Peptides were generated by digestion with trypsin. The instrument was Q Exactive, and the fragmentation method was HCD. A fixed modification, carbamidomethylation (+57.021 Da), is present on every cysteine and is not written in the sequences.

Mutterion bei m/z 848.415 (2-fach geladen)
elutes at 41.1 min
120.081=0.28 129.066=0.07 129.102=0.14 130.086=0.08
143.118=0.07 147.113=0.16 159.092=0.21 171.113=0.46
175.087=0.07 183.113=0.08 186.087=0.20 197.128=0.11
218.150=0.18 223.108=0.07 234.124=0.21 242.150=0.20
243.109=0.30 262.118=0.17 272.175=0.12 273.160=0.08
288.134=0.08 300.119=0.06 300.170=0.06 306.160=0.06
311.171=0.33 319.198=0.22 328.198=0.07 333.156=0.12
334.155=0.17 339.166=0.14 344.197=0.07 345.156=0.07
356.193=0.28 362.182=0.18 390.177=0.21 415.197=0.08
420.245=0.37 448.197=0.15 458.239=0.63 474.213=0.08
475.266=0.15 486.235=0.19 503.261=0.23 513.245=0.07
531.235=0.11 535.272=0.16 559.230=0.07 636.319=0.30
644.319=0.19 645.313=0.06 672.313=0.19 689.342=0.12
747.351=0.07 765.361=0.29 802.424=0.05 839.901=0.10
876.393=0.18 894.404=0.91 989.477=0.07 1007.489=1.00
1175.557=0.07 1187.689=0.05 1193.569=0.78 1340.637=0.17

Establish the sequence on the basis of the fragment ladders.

Since the precursor at m/z 848.415 has charge 2+, its neutral mass is 1694.815 Da.

y series, C-terminal residue first, counted from water plus a proton (19.018):
y1 147.113: +128.095 = K
y2 218.150: +71.037 = A
y3 319.198: +101.048 = T
y4 420.245: +101.047 = T
y5 535.272: +115.027 = D
y6 636.319: +101.047 = T
y7 765.361: +129.042 = E
y8 894.404: +129.043 = E
y9 1007.489: +113.085 = L/I
y10 1193.569: +186.080 = W
y11 1340.637: +147.068 = F
Mass difference, last y ion to MH+: 355.19 = a gap that this step does not resolve

b series from the N-terminal end, starting value H+ (1.007):
b2 171.113: +170.106 = maybe A + V, or G + L/I; order not shown
b3 242.150: +71.037 = A
b4 356.193: +114.043 = N
b5 503.261: +147.068 = F
b6 689.342: +186.081 = W
b7 802.424: +113.082 = L/I

These steps get as far as (170.106 Da)ANFWLEETDTTAK, leaving the gaps open. Each L may be isoleucine.

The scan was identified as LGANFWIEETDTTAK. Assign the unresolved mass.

170.106: LG, 170.106 by calculation
Whole peptide: calculated 1694.815 Da, measured 1694.815.

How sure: firm
Peak labels:
120.081  immonium F
129.066  internal GA
129.102  y1-H2O
130.086  y1-NH3
143.118  a2
147.113  y1
159.092  immonium W
171.113  b2
186.087  internal AN
218.150  y2
234.124  internal NF-CO
242.150  b3
243.109  internal GAN
262.118  internal NF
272.175  internal WI-CO
300.170  internal WI
306.160  internal FW-CO
319.198  y3
328.198  a4
333.156  internal ANF
334.155  internal FW
339.166  b4-NH3
356.193  b4
390.177  internal GANF
420.245  y4
448.197  internal NFW
475.266  a5
486.235  b5-NH3
503.261  b5
535.272  y5
636.319  y6
672.313  b6-NH3
689.342  b6
747.351  y7-H2O
765.361  y7
802.424  b7
839.901  prec-NH3 2+
876.393  y8-H2O
894.404  y8
989.477  y9-H2O
1007.489  y9
1175.557  y10-H2O
1193.569  y10
1340.637  y11